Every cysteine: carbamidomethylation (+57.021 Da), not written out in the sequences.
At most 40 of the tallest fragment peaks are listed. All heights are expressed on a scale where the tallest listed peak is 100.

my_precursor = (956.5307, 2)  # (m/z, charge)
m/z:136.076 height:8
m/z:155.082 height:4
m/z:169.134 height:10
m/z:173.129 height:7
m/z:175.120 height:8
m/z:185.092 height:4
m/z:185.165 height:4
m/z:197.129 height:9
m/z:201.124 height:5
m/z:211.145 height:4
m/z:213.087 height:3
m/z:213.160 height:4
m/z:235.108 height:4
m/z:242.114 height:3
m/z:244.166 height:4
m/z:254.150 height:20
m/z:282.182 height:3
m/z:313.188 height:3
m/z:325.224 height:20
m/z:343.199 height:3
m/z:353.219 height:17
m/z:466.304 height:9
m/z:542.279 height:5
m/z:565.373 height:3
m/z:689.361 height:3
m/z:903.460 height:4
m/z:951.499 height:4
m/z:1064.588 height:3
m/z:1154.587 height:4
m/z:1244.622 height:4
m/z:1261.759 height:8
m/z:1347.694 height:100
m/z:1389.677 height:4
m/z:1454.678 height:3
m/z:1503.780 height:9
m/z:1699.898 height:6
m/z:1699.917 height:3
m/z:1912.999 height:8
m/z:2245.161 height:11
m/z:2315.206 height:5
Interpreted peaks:
* 175.120 = y1 +R
* 689.361 = y7
* 951.499 = y9 +YV
* 1347.694 = y13
* 1503.780 = y15 +GV
* 1699.898 = y17 +PV
* 213.160 = b2 +LV
* 466.304 = b5 +PVG
* 565.373 = b6 +V
* 185.165 = a2
* 155.082 = internal PG
* 169.134 = internal VP-CO
* 197.129 = internal VP
* 254.150 = internal PVG
* 353.219 = internal VPVG
* 136.076 = Imm-Y
ID: LVPVGVPGELYVSGEGLAR
Probability: 90%
Other candidates: -
Formula: C87H142N22O26 | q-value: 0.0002 | Measured neutral mass: 1911.047 Da

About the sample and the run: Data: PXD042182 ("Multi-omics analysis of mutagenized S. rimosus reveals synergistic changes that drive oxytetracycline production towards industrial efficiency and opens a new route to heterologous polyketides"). The sample was sourced from Streptomyces rimosus subsp. rimosus. The sample: material: cells. Protease: trypsin. MS/MS acquired on Q Exactive HF. Multiply charged fragments may be listed at their singly charged m/z, since the data were charge-deconvoluted.